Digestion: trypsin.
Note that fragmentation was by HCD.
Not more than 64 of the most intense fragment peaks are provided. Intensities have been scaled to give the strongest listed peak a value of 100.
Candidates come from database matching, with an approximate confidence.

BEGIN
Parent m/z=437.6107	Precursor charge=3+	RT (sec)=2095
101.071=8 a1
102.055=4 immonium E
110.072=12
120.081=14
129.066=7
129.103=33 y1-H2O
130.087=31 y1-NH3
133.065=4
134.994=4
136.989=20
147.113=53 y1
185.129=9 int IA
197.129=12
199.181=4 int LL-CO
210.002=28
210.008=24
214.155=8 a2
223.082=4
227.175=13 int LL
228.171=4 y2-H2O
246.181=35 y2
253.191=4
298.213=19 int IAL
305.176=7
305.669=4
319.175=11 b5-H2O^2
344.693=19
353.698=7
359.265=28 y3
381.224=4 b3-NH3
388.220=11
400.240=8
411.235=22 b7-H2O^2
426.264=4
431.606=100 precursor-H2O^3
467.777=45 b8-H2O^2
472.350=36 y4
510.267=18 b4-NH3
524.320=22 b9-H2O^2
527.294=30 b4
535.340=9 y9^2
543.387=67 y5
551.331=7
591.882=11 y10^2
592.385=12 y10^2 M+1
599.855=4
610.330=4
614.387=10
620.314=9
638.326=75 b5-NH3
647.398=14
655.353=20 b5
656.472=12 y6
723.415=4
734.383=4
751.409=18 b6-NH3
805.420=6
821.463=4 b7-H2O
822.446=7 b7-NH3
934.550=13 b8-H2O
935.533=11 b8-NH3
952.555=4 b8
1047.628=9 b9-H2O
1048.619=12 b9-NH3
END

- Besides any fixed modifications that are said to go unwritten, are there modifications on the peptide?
  No modifications to list.

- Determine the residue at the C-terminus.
  Lysine [K].

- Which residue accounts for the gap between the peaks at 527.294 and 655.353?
  Delta = 128.059; match: glutamine (Q) (residue mass 128.059).

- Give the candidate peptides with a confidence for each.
  QLREQIALLVK (prob. 0.99)